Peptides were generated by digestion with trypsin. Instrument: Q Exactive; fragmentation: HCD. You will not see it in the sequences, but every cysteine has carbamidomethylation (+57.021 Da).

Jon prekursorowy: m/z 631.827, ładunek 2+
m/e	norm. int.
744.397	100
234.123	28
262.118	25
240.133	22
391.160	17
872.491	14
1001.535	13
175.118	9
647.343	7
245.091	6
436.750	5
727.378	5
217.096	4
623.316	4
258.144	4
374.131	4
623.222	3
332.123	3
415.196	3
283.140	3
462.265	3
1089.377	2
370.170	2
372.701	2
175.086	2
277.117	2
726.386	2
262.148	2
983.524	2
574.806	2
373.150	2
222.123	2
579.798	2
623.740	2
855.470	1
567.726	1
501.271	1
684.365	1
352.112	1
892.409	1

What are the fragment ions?
y1 (175.118), y2 (262.148), y4 (462.265), y6 (647.343), y7 (744.397), y7++ (372.701), y8 (872.491), y8++ (436.750), y9 (1001.535), y9++ (501.271), y10++ (574.806), b2 (262.118), b3 (391.160), y7-H2O (726.386), y7-NH3 (727.378), y8-NH3 (855.470), y9-H2O (983.524), b2-NH3 (245.091), b3-H2O (373.150), b3-NH3 (374.131), a2 (234.123), parent-NH3++ (623.316), internal EK-H2O (240.133), internal EK (258.144), internal FE (277.117), internal PGQ (283.140), internal PGQS (370.170)

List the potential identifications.
NFEKPGQSISR (confidence 99%)

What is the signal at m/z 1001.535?
The annotation at m/z 1001.535 is y9, which stands for the last 9 residues (EKPGQSISR), charge 1+.

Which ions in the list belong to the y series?
y1, y2, y4, y6, y7, y8, y9 and y10.